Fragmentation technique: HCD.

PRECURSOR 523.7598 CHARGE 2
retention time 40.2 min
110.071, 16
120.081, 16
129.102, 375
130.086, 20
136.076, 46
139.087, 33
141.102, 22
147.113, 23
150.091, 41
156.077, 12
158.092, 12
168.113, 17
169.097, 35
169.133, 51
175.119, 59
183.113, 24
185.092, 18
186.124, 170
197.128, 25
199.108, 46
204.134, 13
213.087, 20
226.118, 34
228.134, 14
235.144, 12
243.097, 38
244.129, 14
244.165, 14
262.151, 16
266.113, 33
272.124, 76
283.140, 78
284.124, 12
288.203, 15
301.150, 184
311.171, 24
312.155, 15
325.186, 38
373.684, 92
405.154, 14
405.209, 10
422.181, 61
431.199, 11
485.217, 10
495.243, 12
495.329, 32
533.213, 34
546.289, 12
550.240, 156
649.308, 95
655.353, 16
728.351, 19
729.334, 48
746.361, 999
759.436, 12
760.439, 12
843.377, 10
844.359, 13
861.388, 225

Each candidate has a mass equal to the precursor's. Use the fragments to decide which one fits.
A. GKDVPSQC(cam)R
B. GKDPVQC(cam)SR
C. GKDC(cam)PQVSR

Answer: B

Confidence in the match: highly likely, 90%
Interpreted peaks: {"158.09": "y1-17", "168.11": "b2-18", "169.10": "b2-17", "169.13": "PV-28 internal", "175.12": "y1", "185.09": "DP-28 internal", "186.12": "b2", "197.13": "PV internal", "213.09": "DP internal", "228.13": "VQ internal", "244.13": "KD internal", "262.15": "y2", "283.14": "b3-18", "284.12": "b3-17", "301.15": "b3", "312.16": "DPV internal", "325.19": "PVQ internal", "373.68": "y6^2", "405.15": "y3-17", "422.18": "y3", "431.20": "y7^2", "485.22": "PVQC(cam) internal", "495.24": "y8^2", "533.21": "y4-17", "550.24": "y4", "649.31": "y5", "728.35": "y6-18", "729.33": "y6-17", "746.36": "y6", "843.38": "y7-18", "844.36": "y7-17", "861.39": "y7"}